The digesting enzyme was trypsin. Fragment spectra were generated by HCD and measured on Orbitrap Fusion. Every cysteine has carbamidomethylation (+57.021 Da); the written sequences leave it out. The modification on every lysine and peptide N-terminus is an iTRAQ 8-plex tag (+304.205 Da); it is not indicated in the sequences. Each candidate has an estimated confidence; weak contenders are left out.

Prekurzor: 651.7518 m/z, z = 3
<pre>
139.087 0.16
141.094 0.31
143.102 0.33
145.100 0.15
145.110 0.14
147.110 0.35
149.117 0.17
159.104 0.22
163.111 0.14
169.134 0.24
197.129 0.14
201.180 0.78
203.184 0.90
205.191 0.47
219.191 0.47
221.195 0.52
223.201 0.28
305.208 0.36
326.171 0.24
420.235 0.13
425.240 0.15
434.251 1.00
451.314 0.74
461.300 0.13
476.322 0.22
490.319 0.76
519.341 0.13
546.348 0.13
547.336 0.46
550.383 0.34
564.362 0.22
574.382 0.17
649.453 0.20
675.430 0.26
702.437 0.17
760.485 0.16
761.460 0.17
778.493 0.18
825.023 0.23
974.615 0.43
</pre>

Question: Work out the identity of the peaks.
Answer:
y1 +K	451.314
y2 +V	550.383
y3 +V	649.453
y4 +E	778.493
y6 +PV	974.615
b1 +E	434.251
b2 +L	547.336
b3++ +K	490.319
b7++	702.437
y4-H2O	760.485
y4-NH3	761.460
a2	519.341
internal PVE	326.171
internal PVEV	425.240

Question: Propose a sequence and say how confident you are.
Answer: ELKPVEVVK
Match confidence: 99%